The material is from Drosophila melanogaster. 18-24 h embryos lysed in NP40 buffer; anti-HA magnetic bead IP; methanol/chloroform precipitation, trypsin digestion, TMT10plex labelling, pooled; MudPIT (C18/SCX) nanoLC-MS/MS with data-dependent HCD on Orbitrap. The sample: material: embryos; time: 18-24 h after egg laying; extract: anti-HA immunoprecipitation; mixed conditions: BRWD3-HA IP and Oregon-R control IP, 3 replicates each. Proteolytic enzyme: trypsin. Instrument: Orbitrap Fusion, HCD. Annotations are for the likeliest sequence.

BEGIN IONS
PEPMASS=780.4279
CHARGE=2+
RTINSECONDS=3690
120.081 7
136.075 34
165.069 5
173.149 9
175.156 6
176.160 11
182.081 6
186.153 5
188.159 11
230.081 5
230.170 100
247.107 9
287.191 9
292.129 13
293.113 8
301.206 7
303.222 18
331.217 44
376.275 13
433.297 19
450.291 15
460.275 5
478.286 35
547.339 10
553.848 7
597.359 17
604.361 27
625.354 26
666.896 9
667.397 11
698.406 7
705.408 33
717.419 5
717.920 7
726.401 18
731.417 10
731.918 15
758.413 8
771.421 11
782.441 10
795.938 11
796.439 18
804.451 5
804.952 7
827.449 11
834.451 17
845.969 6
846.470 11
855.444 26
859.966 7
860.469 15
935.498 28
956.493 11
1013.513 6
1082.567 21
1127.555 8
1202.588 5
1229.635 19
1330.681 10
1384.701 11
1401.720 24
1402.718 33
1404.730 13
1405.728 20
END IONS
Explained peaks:
y1 376.28
y2 433.30
y3 547.34
y4 604.36
y5 705.41
y6 834.45
y7 935.50
y8 1082.57
y9 1229.64
b1 331.22
b2 478.29
b3 625.35
b4 726.40
b5 855.44
b6 956.49
b7 1013.51
b8 1127.56
b2-H2O 460.28
a1 303.22
a2 450.29
a3 597.36
a4 698.41
a5 827.45
parent-H2O^2 771.42
imm(F) 120.08
cleaved tag 230.17
Leading candidate: [+229.1629]-TFFTETGNGK[+229.1629]
P(correct): 99%
Alternatives: none
Error: +1.0 ppm | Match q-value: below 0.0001 | From protein: Tubulin alpha-4 chain (alphaTub67C, P06606) | Organism: Drosophila melanogaster | Order not fixed by the main ion series: none